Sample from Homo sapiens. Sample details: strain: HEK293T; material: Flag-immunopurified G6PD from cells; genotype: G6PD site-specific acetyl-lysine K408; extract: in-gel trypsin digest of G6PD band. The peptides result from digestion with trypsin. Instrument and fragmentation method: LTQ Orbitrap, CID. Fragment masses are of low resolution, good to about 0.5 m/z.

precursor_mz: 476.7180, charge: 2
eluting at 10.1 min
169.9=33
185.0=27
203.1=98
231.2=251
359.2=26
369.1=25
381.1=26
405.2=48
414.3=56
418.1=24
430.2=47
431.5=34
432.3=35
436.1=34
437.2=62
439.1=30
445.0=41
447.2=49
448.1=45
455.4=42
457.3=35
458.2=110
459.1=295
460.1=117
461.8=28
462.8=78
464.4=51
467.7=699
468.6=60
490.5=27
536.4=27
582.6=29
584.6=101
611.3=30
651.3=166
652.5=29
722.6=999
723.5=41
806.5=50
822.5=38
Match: TEADELM[Oxidation]K - 95%
Chemical formula: C38H65N9O17S; Calculated mass: 951.4219 Da; Precursor mass error: -0.5 ppm; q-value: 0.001; From protein: Glucose-6-phosphate 1-dehydrogenase (G6PD, P11413); Protein positions: 490-497
Peaks accounted for: a2 at 203.1 | b2 at 231.2 | prec-H2O 2+ at 467.7 | y4 at 536.4 | y5 at 651.3 | y6 at 722.6 | y6 isotope at 723.5 | b7 at 806.5